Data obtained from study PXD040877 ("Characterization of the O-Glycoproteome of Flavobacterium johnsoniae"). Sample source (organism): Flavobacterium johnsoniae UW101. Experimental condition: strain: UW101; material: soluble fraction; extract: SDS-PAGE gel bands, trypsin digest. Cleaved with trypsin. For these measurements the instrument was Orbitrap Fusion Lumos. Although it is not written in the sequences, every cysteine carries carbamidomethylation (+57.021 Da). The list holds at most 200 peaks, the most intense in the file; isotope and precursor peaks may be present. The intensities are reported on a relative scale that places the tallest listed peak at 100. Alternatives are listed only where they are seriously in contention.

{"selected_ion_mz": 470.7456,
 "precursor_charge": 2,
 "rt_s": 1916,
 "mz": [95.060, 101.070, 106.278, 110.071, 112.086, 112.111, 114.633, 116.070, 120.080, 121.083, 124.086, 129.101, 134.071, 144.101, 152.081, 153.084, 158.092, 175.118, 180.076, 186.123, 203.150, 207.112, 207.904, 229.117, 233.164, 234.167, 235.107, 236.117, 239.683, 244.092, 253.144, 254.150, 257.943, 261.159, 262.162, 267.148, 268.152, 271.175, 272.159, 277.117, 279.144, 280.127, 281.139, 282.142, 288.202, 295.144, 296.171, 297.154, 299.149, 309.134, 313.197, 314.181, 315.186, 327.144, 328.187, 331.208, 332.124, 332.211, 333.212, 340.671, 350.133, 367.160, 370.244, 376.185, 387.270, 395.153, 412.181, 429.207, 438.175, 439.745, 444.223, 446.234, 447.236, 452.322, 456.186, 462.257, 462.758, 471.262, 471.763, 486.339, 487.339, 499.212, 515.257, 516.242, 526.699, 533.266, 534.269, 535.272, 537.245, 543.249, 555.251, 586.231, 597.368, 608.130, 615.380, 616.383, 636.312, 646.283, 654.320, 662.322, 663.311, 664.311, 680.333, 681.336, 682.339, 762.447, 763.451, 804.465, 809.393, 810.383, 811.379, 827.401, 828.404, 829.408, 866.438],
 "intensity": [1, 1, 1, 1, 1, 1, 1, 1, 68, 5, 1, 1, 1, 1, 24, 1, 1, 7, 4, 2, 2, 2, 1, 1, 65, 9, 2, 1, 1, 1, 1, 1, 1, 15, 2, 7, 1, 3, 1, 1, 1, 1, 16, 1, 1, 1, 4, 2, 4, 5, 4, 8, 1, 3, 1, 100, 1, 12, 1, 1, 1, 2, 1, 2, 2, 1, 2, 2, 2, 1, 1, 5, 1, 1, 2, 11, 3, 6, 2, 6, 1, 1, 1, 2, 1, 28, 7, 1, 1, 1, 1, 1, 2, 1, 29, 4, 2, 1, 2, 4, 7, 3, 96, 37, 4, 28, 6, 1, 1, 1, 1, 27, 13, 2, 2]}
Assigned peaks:
y1: 203.150
y2: 331.208
y3: 446.234
y4: 533.266
y5: 680.333
y5++: 340.671
y6: 827.401
b2: 261.159
y1-NH3: 186.123
y2-H2O: 313.197
y2-NH3: 314.181
y3-NH3: 429.207
y4-H2O: 515.257
y4-NH3: 516.242
y5-H2O: 662.322
y5-NH3: 663.311
y6-H2O: 809.393
a2: 233.164
int(FS-CO): 207.112
int(FS): 235.107
int(DQ): 244.092
int(FF-CO): 267.148
int(FF): 295.144
int(FSD-H2O): 332.124
int(FSD): 350.133
immonium Q: 101.070
immonium F: 120.080
immonium F M+1: 121.083
a2 M+1: 234.167
b2 M+1: 262.162
int(FF-CO) M+1: 268.152
y2-NH3 M+1: 315.186
y2 M+1: 332.211
y2 M+2: 333.212
y3 M+1: 447.236
y4 M+1: 534.269
y4 M+2: 535.272
y5-NH3 M+1: 664.311
y5 M+1: 681.336
y5 M+2: 682.339
y6 M+1: 828.404
y6 M+2: 829.408
Assignment: LFFSDQR(+28.03) - highly likely
PTMs: dimethylation on R7; Formula: C44H65N11O12; Theoretical neutral mass: 939.4814 Da; Bonds covered: 6 of 6; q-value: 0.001; Protein match: DNA-directed RNA polymerase subunit beta (rpoB, A5FIJ3); Location: 348-354; Organism: Flavobacterium johnsoniae